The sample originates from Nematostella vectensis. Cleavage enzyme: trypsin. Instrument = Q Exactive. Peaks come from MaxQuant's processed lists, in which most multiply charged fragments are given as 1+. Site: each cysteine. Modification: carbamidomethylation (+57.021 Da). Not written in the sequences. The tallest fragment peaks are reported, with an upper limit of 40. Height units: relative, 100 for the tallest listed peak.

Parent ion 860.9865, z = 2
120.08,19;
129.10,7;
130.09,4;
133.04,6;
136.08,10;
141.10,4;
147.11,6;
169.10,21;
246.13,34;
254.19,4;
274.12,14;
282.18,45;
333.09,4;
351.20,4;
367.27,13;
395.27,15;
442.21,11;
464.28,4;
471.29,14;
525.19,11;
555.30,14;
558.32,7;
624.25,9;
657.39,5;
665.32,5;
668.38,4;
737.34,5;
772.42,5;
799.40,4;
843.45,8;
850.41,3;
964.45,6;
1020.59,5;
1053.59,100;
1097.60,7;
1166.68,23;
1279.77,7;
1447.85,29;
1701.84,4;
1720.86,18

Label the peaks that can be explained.
129.10 [y1-18], 130.09 [y1-17], 133.04 [a1], 141.10 [internal PA-28], 147.11 [y1], 169.10 [internal PA], 246.13 [a2], 274.12 [b2], 282.18 [internal LPA], 395.27 [internal LPAI], 442.21 [b4], 471.29 [y4], 555.30 [b5], 558.32 [y5], 657.39 [y6], 668.38 [b6], 772.42 [y7], 1053.59 [y10], 1166.68 [y11], 1279.77 [y12], 1447.85 [y14]

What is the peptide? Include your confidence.
CLPAIIPLADVSPNLK (99%)

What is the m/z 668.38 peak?
The peak at m/z 668.38 is the ion b6, which here means the first 6 residues (CLPAII), charge 1+.